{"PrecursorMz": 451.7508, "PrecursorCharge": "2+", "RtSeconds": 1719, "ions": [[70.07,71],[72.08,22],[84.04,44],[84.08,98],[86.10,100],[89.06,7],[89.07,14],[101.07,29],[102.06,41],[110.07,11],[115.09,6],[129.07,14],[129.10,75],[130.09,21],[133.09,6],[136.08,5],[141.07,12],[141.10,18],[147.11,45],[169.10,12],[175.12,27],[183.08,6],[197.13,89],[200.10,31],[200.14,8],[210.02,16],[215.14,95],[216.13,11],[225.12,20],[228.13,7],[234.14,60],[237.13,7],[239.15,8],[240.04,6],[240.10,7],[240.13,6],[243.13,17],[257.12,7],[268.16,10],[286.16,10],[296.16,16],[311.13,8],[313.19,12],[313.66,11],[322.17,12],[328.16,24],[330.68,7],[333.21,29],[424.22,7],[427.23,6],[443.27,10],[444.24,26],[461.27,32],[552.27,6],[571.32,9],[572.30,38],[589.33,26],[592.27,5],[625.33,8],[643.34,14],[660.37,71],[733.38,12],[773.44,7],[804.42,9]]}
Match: ELAQQVSK
Confidence in the match: very strong, 99%
Mods: none
Molecular formula: C38H67N11O14
Calculated monoisotopic mass: 901.4869 Da
Intensity explained: 71%
Bond coverage: 6 of 7
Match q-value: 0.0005
Protein match: ATP-dependent RNA helicase DDX51 (Ddx51, Q6P9R1)
Taxon: Mus musculus
Residues the ladder does not order: E1-L2
Fragment assignments:
m/z 72.08: imm(V)
m/z 84.04: imm(E-H2O)
m/z 84.08: imm(K-NH3)
m/z 86.10: imm(L/I)
m/z 101.07: imm(Q)
m/z 102.06: a(1)+
m/z 129.10: y(1)-H2O+
m/z 130.09: y(1)-NH3+
m/z 147.11: y(1)+
m/z 200.10: int(AQ)
m/z 200.14: int(QV-CO)
m/z 215.14: a(2)+
m/z 216.13: y(2)-H2O+
m/z 225.12: b(2)-H2O+
m/z 228.13: int(QV)
m/z 234.14: y(2)+
m/z 243.13: b(2)+
m/z 257.12: int(QQ)
m/z 286.16: y(5)-H2O++
m/z 296.16: b(3)-H2O+
m/z 313.19: int(LAQ)
m/z 322.17: y(6)-NH3++
m/z 328.16: int(AQQ)
m/z 330.68: y(6)++
m/z 333.21: y(3)+
m/z 424.22: b(4)-H2O+
m/z 427.23: int(AQQV)
m/z 444.24: y(4)-NH3+
m/z 461.27: y(4)+
m/z 552.27: b(5)-H2O+
m/z 571.32: y(5)-H2O+
m/z 572.30: y(5)-NH3+
m/z 589.33: y(5)+
m/z 643.34: y(6)-NH3+
m/z 660.37: y(6)+

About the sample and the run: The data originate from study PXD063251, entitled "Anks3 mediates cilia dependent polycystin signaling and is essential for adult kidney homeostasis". The sample originates from Mus musculus. The sample: strain: Pkd1 flox/flox; Pax8rtTA; TetOCre; material: primary kidney cell culture; extract: anti-Anks3 immunoprecipitate, 75 kDa gel band. Proteolytic enzyme: trypsin. Acquired on Q Exactive Plus.